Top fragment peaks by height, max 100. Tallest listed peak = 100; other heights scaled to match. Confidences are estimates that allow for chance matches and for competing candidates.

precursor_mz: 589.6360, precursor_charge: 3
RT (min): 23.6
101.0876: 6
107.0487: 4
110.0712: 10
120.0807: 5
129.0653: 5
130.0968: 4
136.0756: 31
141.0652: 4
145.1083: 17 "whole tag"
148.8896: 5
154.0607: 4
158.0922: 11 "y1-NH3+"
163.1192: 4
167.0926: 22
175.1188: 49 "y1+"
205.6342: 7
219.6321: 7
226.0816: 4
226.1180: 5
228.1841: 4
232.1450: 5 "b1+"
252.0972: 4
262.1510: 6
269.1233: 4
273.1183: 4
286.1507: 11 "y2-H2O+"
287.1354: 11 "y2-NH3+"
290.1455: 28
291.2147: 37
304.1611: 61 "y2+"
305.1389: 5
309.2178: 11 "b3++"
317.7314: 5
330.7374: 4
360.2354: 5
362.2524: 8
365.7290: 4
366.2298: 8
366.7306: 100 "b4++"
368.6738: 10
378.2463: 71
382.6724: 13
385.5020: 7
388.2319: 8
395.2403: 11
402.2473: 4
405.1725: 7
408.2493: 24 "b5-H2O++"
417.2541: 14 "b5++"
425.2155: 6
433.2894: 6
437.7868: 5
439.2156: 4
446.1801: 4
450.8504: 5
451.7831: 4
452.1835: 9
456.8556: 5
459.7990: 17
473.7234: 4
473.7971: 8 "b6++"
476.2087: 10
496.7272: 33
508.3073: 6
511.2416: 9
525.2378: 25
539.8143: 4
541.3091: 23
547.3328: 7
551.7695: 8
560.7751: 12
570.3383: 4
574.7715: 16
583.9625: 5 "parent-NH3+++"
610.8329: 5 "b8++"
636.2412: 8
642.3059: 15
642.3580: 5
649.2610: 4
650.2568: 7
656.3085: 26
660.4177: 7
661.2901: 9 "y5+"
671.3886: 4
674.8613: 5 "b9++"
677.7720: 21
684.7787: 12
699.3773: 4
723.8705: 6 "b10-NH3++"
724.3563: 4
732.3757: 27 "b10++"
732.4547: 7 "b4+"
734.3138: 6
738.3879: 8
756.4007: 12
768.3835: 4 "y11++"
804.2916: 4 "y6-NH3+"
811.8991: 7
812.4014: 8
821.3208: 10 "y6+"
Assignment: [iTRAQ4plex]-SIK[iTRAQ4plex]DTIC[Carbamidomethyl]NQDER (99%)
Chemical formula: C66[13C]6H123N21[15N]2O26S
Theoretical neutral mass: 1765.8872 Da
Mass error: -0.6 ppm
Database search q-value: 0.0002
Source protein: Coronin-1C (CORO1C, Q9ULV4)
Location: 450-461
Organism: Homo sapiens
Precursor neutral mass: 1765.886 Da
Order taken from the database: I2-K3

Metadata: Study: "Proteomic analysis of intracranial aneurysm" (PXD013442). The material is from Homo sapiens. The study examines the proteomic basis of intracranial aneurysm formation, rupture and subsequent cerebral vasospasm. Pooled brain vessel tissue and serum from three patient subgroups with intracranial aneurysm and a control group without cerebrovascular disorder were compared by iTRAQ labelling, with each run holding all four groups. Experimental condition: material: brain vessel tissue; groups in itraq mix: control and three intracranial aneurysm subgroups (pooled). Protease for the digest: trypsin. Spectra were recorded on LTQ Orbitrap using HCD fragmentation.